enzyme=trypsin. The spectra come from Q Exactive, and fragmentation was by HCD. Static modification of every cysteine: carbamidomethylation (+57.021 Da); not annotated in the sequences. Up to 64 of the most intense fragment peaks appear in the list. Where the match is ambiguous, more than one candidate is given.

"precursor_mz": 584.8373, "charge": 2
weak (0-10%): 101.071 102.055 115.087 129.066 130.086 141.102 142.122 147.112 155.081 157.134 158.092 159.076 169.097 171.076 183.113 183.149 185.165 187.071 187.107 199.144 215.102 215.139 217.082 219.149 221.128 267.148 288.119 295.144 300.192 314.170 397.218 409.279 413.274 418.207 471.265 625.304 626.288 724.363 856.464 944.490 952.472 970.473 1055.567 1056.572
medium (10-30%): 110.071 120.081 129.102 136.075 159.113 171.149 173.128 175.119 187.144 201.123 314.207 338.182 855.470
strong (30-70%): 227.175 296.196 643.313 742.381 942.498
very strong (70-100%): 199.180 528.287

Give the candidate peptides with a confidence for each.
IISLVDGGPAAR, 0.99

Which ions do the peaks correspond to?
141.10  internal-PA-CO
155.08  internal-GP
158.09  y1-NH3+
169.10  internal-PA
173.13  internal-IS-CO
175.12  y1+
183.11  internal-IS-H2O
187.11  internal-VD-CO
199.18  a2+
201.12  internal-IS
215.10  internal-VD
227.18  b2+
296.20  b3-H2O+
300.19  internal-SLV
314.21  b3+
397.22  y4-NH3+
409.28  b4-H2O+
413.27  internal-ISLV
471.27  y5+
528.29  y6+
625.30  y7-H2O+
626.29  y7-NH3+
643.31  y7+
742.38  y8+
855.47  y9+
942.50  y10+